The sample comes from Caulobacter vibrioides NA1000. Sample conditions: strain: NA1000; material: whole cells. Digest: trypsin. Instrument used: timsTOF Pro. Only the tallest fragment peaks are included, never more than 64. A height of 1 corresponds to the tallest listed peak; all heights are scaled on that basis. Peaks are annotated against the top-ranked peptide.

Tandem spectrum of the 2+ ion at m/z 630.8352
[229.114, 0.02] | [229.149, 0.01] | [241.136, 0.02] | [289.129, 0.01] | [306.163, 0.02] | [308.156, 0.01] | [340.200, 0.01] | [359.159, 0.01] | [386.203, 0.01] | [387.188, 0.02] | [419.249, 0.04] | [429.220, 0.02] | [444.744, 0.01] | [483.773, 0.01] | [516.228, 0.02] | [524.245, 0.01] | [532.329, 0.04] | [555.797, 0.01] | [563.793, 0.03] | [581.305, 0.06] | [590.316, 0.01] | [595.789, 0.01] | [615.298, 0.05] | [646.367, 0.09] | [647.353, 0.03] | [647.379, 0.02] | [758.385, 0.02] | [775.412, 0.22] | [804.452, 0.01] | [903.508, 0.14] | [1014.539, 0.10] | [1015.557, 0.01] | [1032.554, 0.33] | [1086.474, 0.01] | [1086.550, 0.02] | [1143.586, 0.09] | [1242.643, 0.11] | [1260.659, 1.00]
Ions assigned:
306.163,y2
419.249,y3
532.329,y4
646.367,y5
775.412,y6
903.508,y7
1032.554,y8
581.305,y9++
229.114,b2
615.298,b5
308.156,b5++
1086.550,b9
289.129,y2-NH3
758.385,y6-NH3
1014.539,y8-H2O
1143.586,y9-H2O
1260.659,precursor
387.188,EEK internal
516.228,EEKE internal
Putative peptide: VEEKENLIMR
Certainty: 99%
Elemental formula: C53H93N15O18S | Monoisotopic mass: 1259.6544 Da | Mass error: +1.2 ppm | Source protein: Cobalt-zinc-cadmium resistance protein czcA (CCNA_02473, A0A0H3CC70) | Location: 525-534 | Protein's organism: Caulobacter vibrioides | Residues the ladder does not order: none